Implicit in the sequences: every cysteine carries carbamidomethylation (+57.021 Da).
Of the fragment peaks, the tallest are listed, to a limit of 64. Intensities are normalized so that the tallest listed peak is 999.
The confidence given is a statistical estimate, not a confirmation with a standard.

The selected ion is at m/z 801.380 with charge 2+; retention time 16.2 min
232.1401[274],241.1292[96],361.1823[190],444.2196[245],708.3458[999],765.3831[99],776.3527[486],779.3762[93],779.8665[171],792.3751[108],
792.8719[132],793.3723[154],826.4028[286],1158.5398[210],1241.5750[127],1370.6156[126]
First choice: GETRPVADNATEEGR (90%)
Mods: none
Monoisotopic mass: 1600.7441 Da
Explained intensity: 88%
Cleavage: one end was not made by the enzyme
Order not shown by the fragments: G1-E2, T3-R4, P5-D8, N9-E12, G14-R15
Ions assigned:
232.1401 y2
361.1823 y3
444.2196 b4
708.3458 y13++
776.3527 y7
792.3751 parent-H2O++
792.8719 parent-NH3++
793.3723 parent-NH3++ isotope
826.4028 b8
1158.5398 y11
1241.5750 b12
1370.6156 b13

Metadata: Conditions of this sample: material: biological traces on historical clothing; extract: SDS-PAGE single band, trypsin digest. The protease used was trypsin. Note that the instrument was Orbitrap Astral.